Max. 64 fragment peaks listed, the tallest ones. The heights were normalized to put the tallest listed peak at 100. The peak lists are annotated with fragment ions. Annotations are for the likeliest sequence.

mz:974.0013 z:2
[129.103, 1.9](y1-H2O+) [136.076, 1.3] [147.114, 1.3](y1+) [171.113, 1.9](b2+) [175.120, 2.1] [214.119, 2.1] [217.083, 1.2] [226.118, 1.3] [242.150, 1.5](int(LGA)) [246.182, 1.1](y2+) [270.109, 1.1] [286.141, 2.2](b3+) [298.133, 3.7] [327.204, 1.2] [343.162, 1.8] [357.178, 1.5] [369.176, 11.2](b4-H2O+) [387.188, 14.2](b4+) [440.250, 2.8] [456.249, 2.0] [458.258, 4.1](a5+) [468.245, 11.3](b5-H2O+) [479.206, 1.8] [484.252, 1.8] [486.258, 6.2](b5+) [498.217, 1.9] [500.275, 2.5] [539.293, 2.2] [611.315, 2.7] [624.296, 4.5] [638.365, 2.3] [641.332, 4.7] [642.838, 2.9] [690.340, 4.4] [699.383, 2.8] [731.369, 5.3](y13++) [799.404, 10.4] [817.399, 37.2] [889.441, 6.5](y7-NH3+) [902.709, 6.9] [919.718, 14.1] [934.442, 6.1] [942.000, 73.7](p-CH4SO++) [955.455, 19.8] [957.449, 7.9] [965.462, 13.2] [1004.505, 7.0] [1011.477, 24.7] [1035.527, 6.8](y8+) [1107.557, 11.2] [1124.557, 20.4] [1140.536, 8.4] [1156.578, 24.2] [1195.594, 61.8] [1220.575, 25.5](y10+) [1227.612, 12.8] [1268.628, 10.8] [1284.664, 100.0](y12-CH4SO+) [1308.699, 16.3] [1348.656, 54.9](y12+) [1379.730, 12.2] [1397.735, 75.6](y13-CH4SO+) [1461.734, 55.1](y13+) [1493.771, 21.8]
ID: AVDTVLGANAERVEEM(+15.99)VK
Confidence: 99%
Modified residues: oxidation on M16
Theoretical neutral mass: 1945.9779 Da
Error: +5.2 ppm
Explained intensity: 53%
Cleavages seen: 9 of 17
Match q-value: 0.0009
Taxon: Toxoplasma gondii

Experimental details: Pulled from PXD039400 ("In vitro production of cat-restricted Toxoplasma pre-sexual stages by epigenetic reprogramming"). Species in the dataset: Homo sapiens and Toxoplasma gondii RH. Sample conditions: strain: RH AP2XII-1 mAID / AP2XI-2 mAID; material: infected human foreskin fibroblast cells; genotype: AP2XII-1 and AP2XI-2 conditional double knockdown (auxin-inducible degron); treatment: indole-3-acetic acid (AP2 depletion); time: 48 h; medium: DMEM with 10% fetal bovine serum. The digesting enzyme was trypsin. Instrument = Q Exactive HF.